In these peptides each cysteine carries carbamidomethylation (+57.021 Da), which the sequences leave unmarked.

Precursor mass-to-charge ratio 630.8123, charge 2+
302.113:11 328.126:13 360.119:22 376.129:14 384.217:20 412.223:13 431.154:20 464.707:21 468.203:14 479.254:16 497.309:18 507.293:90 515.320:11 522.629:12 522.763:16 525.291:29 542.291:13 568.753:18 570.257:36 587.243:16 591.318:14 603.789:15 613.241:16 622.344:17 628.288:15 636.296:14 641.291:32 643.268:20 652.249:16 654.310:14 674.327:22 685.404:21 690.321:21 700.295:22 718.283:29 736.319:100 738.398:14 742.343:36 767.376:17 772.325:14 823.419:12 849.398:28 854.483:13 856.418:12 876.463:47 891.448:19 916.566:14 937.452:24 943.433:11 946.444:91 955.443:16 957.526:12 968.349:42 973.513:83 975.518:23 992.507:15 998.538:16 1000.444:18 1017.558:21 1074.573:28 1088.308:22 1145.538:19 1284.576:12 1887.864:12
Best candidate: GGSLPLPDM[+15.9949]ATSV
Conf.: 0.90
Modified residues: oxidation on M9
Intensity explained: 36%
Cleavages seen: 5 of 12
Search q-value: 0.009
Precursor neutral mass: 1259.610 Da
Order taken from the database: G1-L4, D8-A10, T11-V13
Peak labels:
y7: 736.319
y8 +L: 849.398
y9 +P: 946.444
b5: 412.223
b6 +L: 525.291
b7 +P: 622.344
b10 +DM[+15.9949]A: 955.443
b6-H2O: 507.293
b10-CH4SO: 891.448
b10-H2O: 937.452
int. PDM[+15.9949]: 360.119
int. PDM[+15.9949]A: 431.154
int. PLPDM[+15.9949]: 570.257
int. PLPDM[+15.9949]A: 641.291

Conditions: Cleaved with trypsin. Instrument for these spectra: timsTOF Pro.